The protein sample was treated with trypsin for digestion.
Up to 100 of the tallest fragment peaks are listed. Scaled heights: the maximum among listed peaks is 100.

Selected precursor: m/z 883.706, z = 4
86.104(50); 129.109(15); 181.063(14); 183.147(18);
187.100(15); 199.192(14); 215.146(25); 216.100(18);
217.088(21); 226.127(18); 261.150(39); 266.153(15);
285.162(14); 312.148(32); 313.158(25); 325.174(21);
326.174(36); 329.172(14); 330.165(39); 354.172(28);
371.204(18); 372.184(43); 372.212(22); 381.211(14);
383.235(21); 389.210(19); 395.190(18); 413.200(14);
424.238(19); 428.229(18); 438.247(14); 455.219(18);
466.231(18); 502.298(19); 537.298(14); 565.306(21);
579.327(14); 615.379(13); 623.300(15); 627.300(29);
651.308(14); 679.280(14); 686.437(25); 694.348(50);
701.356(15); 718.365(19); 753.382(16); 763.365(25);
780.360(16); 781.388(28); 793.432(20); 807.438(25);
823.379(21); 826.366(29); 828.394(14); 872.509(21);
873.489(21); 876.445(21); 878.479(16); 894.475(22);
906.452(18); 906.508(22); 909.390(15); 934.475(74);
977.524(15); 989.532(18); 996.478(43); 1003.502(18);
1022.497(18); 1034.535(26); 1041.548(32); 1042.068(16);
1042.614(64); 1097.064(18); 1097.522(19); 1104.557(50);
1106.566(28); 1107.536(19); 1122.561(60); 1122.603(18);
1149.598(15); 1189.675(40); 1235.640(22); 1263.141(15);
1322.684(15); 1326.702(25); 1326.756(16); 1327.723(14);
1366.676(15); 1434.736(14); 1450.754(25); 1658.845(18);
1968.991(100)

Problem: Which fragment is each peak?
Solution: y17 (1968.991); y16^2 (934.475); y9 (1042.614); b11 (1122.561); b11-H2O (1104.557); y3-NH3 (372.184); y10 (1189.675); b3 (330.165); y18^2 (1041.548); b8 (781.388); b14 (1450.754); b8-H2O (763.365); b12 (1235.640); b9 (894.475); b9-H2O (876.445); y7 (872.509); y3 (389.210); y4 (502.298); y19-NH3^2 (1097.064); y3-H2O (371.204); int. GLWA (428.229); b10-H2O (989.532); a8 (753.382); y11 (1326.756); y22^2 (1263.141); b13 (1322.684); int. PIDS (413.200); y5 (615.379)

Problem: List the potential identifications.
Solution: ESLVSAGHLLDISQITPIDSEHFGLWALLQNK
Confidence: near certain, 99%

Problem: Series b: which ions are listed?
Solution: b3, b8, b9, b11, b12, b13 and b14.

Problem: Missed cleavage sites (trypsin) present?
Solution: No.

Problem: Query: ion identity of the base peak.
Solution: The signal at m/z 1968.991 is annotated y17: the last 17 residues (TPIDSEHFGLWALLQNK), charge 1+.

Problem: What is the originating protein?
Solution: 1-deoxy-D-xylulose 5-phosphate reductoisomerase (dxr, P56139, Helicobacter pylori), residues 115 to 146.